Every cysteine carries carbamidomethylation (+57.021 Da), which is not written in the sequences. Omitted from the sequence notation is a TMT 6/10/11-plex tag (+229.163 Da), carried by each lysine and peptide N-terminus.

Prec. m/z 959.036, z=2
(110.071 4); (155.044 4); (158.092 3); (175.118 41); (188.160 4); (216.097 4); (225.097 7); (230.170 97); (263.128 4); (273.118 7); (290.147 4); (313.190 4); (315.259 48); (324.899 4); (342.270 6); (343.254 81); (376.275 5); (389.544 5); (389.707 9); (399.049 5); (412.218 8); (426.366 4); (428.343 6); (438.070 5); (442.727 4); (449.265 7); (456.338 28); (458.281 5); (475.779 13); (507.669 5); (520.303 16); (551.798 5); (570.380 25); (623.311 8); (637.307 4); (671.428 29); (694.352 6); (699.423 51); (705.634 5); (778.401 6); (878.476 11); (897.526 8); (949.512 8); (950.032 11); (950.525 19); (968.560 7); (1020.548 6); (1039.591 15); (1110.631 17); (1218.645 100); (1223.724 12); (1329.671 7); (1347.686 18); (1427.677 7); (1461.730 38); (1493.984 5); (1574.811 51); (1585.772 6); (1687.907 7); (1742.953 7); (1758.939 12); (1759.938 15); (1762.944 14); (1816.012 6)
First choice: IINEPTAAAIAYGLDR (confidence 99%)
PTMs: only the fixed ones
Elemental formula: C83[13C]4H142N21[15N]O26
Matched intensity: 78%
Species: Felis catus
Observed mass: 1916.057 Da
Order taken from the database: P5-T6, Y12-L14
Matched peaks:
175.118 y1
290.147 y2
623.311 y5
694.352 y6
878.476 y8
949.512 y9
1020.548 y10
1218.645 y12
1347.686 y13
1461.730 y14
1574.811 y15
343.254 b1
456.338 b2
570.380 b3
699.423 b4
897.526 b6
968.560 b7
1039.591 b8
1110.631 b9
1223.724 b10
1742.953 b15
158.092 y1-NH3
273.118 y2-NH3
1329.671 y13-H2O
315.259 a1
428.343 a2
671.428 a4
950.032 precursor-H2O(2+)
950.525 precursor-NH3(2+)
412.218 internal-PTAAA
230.170 intact tag

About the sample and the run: Material from Felis catus was analysed. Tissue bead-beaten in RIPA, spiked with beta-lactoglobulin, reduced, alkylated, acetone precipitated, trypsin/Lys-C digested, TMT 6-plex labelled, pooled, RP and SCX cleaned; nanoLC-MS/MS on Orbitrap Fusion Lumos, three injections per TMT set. The digest was prepared with trypsin. Instrument used: Orbitrap Fusion Lumos.